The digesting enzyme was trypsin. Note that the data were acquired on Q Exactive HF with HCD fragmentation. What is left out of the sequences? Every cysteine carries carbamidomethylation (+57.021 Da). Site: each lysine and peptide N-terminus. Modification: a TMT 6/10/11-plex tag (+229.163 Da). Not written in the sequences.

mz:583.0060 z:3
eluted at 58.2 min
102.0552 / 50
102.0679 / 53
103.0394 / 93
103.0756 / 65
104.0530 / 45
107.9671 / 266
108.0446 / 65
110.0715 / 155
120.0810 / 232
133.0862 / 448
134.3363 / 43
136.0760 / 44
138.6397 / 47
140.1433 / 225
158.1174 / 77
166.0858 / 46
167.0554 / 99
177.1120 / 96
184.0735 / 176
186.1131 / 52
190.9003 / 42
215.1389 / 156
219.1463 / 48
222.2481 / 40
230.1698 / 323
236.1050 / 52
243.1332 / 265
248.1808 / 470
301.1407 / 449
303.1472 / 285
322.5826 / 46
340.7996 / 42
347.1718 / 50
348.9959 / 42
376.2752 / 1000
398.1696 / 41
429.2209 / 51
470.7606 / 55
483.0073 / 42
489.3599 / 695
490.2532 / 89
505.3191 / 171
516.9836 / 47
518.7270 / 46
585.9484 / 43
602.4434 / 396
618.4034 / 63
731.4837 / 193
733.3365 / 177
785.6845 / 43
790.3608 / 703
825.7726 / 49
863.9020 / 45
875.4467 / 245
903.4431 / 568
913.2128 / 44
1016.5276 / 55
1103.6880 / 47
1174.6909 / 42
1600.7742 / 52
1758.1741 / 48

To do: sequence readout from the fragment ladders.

In neutral form, the 3+ precursor at m/z 583.0060 has a mass of 1745.996 Da.

Start at 19.018 (water plus a proton) and follow the y series from the C-terminus:
y1 376.2752: +357.2574 = K(+229.16)
y2 489.3599: +113.0847 = L/I
y3 602.4434: +113.0835 = L/I
y4 731.4837: +129.0403 = E
Last y ion to whole peptide (MH+): 1015.52 = an unassigned stretch

The b series goes from the N-terminus, and its starting value is a proton (1.007):
b2 490.2532: +489.2459 = maybe E + M, after taking off the terminal +229.16; order not shown
b4 733.3365: +243.0833 = maybe D + Q, or E + N, or G + W; order not shown
b5 790.3608: +57.0243 = G
b6 903.4431: +113.0823 = L/I
b7 1016.5276: +113.0845 = L/I

Putting the steps together: <489.2459><243.0833>GLLELLK. This is not a full sequence. Mass does not tell L from I, so L stands for either.

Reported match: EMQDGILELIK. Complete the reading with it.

(+229.16)-EM accounts for the 489.2459 gap (calc. 489.246).
QD accounts for the 243.0833 gap (calc. 243.086).
Whole peptide: calculated 1746.000 Da, measured 1745.996.

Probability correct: 99%
Peak identities: y1 at 376.2752 | y2 at 489.3599 | y3 at 602.4434 | y4 at 731.4837 | b2 at 490.2532 | b4 at 733.3365 | b5 at 790.3608 | b6 at 903.4431 | b7 at 1016.5276 | a6 at 875.4467 | LE-CO internal at 215.1389 | LE internal at 243.1332 | E immonium at 102.0552 | M immonium at 104.0530 | tag ion at 230.1698